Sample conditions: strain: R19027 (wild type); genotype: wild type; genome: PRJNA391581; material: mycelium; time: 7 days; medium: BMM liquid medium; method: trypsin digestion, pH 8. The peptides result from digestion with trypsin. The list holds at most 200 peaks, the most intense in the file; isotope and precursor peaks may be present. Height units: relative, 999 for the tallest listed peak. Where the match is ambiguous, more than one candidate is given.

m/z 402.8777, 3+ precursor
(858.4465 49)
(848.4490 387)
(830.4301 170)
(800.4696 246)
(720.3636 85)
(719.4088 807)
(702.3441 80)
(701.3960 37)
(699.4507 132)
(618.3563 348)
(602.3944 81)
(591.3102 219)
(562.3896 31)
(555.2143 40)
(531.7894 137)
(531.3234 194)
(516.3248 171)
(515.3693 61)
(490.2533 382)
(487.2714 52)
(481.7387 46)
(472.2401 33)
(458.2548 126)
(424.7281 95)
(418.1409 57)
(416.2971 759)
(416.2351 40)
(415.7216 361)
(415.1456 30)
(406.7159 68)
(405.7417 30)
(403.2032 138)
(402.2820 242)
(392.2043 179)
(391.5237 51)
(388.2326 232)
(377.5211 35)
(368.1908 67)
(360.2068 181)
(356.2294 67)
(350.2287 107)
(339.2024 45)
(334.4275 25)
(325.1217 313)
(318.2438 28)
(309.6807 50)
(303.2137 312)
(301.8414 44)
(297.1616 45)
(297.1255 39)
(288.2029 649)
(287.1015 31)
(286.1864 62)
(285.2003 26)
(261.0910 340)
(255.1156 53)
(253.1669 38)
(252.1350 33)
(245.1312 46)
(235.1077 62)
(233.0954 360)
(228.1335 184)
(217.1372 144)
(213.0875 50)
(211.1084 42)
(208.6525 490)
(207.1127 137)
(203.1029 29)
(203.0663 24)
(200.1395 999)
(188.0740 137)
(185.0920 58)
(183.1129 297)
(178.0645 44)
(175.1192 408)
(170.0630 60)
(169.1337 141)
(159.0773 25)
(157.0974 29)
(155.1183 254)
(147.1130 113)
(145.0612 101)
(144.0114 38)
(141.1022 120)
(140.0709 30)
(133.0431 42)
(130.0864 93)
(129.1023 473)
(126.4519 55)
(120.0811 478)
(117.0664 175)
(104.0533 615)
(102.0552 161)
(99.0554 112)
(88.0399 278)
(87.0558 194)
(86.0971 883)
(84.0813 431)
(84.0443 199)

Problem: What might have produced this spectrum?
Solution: NLMETSDIRK (prob. 99%)

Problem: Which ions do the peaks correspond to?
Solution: 84.0443 immonium E-H2O; 84.0813 immonium K-NH3; 86.0971 immonium L/I; 87.0558 a1+; 88.0399 immonium D; 102.0552 immonium E; 104.0533 immonium M; 129.1023 y1-H2O+; 130.0864 y1-NH3+; 147.1130 y1+; 200.1395 a2+; 203.0663 int. SD; 208.6525 y3++; 211.1084 b2-NH3+; 217.1372 int. LM-CO; 228.1335 b2+; 233.0954 int. ME-CO; 245.1312 int. LM; 261.0910 int. ME; 286.1864 y2-NH3+; 303.2137 y2+; 309.6807 y5++; 360.2068 y6++; 415.7216 y7-H2O++; 416.2971 y3+; 424.7281 y7++; 481.7387 y8-NH3++; 490.2533 y8++; 531.3234 y4+; 618.3563 y5+; 701.3960 y6-H2O+; 719.4088 y6+; 830.4301 y7-H2O+; 848.4490 y7+

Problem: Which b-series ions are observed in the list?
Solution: b2.